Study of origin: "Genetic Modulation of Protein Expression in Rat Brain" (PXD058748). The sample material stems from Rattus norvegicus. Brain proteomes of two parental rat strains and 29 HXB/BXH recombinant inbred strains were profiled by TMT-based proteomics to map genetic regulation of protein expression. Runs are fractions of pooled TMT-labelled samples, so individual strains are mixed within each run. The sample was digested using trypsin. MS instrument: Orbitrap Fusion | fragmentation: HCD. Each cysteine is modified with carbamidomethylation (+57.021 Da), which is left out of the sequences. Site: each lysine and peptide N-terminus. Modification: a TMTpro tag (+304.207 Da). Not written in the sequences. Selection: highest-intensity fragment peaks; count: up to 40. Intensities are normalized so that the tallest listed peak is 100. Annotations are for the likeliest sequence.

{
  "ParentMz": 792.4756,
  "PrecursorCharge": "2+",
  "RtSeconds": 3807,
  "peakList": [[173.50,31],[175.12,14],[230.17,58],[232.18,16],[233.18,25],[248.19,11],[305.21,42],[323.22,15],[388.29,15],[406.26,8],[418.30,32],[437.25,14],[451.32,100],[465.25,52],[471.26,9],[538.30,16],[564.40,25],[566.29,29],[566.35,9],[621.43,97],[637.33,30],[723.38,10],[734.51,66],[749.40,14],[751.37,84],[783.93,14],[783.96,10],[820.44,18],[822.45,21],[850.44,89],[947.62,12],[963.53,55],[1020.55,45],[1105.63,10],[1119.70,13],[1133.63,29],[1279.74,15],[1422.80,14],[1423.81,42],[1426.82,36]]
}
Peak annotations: 451.32 y1 | 564.40 y2 | 621.43 y3 | 734.51 y4 | 947.62 y6 | 1119.70 y8 | 465.25 b1 | 566.29 b2 | 637.33 b3 | 751.37 b4 | 850.44 b5 | 963.53 b6 | 1020.55 b7 | 1133.63 b8 | 437.25 a1 | 538.30 a2 | 723.38 a4 | 822.45 a5 | 1105.63 a8 | 783.96 precursor-NH3 2+ | 305.21 cleaved tag
Match: CTANVLGLK (confidence 99%)
Molecular formula: C57[13C]14H124N14[15N]4O19S
Monoisotopic mass: 1582.9362 Da
Precursor mass error: +0.3 ppm
Matched intensity: 68%
Bonds covered: 8 of 8
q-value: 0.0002
Protein: Guanylate cyclase soluble subunit alpha-2 (Gucy1a2, Q9WVI4)
Stretches of unproven order: none